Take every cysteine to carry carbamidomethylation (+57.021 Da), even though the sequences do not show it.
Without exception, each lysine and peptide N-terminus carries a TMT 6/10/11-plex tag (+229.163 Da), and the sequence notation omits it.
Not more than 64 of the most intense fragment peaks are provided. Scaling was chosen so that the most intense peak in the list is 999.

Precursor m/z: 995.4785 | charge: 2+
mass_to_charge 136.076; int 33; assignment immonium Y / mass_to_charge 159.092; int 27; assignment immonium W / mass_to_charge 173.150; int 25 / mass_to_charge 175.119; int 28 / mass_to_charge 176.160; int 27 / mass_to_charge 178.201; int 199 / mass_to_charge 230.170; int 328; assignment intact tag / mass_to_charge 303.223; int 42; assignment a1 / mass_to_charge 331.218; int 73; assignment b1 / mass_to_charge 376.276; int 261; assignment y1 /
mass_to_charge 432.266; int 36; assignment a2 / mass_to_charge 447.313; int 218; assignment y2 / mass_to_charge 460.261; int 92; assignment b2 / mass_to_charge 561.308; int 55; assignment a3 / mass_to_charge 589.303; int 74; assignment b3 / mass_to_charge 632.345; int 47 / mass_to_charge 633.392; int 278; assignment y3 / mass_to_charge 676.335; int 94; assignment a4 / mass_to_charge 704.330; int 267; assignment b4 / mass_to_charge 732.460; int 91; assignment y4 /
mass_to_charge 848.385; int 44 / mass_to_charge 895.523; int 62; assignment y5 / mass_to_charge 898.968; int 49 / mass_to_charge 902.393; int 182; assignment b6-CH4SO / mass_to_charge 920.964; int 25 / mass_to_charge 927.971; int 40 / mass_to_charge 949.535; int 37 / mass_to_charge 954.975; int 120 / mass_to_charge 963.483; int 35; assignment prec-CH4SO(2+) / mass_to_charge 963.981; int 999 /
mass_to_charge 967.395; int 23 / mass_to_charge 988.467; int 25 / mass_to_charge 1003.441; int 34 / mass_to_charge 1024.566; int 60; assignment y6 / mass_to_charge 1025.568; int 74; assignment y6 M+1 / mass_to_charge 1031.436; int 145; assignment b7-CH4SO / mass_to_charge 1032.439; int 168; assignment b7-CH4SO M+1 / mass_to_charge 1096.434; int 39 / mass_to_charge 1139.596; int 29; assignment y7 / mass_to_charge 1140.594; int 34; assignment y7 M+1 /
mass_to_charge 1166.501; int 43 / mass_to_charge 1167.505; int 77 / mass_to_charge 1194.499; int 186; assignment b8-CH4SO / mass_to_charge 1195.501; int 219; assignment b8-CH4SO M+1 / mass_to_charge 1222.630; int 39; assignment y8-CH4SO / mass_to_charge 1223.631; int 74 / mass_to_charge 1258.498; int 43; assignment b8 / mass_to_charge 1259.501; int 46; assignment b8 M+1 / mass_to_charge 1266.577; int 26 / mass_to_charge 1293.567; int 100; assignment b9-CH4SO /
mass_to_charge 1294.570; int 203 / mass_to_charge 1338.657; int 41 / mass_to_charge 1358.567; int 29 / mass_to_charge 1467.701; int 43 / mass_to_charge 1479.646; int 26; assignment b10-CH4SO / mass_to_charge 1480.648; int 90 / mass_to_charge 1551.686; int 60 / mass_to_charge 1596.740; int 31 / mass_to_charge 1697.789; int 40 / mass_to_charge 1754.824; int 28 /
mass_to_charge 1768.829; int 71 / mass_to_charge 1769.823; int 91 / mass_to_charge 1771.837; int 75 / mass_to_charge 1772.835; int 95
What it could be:
  TEEDM[Oxidation]DEYVWAK (0.99)
Modified residues: oxidation on M5
Elemental formula: C82[13C]8H134N16[15N]2O30S
Precursor error: -0.9 ppm
Matched intensity: 54%
Backbone bonds with an ion: 11 of 11
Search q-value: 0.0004
Species: Mus musculus

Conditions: Species of origin: Mus musculus. Conditions of this sample: run type: fraction series; material: liver; genotype: Hlcs floxed; time: 24 h fasted; tmt mix: eGFP-injected control and iCre-injected Hlcs liver knockout; fraction: 21. The digest was prepared with trypsin. Setup: Orbitrap Fusion Lumos, HCD.